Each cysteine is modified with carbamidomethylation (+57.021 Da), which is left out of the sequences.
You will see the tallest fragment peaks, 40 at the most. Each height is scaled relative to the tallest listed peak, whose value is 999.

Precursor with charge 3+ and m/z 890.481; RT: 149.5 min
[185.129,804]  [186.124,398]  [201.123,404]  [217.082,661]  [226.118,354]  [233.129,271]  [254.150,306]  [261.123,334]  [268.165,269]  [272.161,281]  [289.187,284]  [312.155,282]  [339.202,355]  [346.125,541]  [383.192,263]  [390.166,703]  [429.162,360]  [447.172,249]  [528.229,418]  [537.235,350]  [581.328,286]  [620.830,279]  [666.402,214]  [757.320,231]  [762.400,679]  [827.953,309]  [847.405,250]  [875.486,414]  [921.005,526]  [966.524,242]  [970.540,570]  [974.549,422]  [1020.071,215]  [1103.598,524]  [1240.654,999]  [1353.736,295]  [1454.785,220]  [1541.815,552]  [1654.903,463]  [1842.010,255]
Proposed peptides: {"ALSEETVVSVLSTLHEVLGSSLEAAK": 0.99}
Mods: none; Chemical formula: C116H197N29O42; Monoisotopic mass: 2668.4171 Da; Intensity explained: 65%; Bonds covered: 15 of 25; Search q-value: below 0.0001; Order not shown by the fragments: A1-L2, E4-T6, S9-V10, G19-E23, A24-K26
Ions assigned:
b2 185.129
y2-NH3 201.123
internal SE 217.082
b3-H2O 254.150
b3 272.161
y3 289.187
internal SEE 346.125
b4-H2O 383.192
internal SEET 447.172
y12²⁺ 620.830
y8 762.400
y16²⁺ 827.953
y9 875.486
y18²⁺ 921.005
y19²⁺ 970.540
y10 974.549
y20²⁺ 1020.071
y11 1103.598
y12 1240.654
y13 1353.736
y14 1454.785
y15 1541.815
y16 1654.903

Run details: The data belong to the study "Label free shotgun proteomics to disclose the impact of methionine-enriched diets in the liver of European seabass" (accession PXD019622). In terms of species, the sample is from Dicentrarchus labrax. Conditions of this sample: material: liver; time: 85 days of feeding. Digestion enzyme: trypsin. Instrument of acquisition: Q Exactive.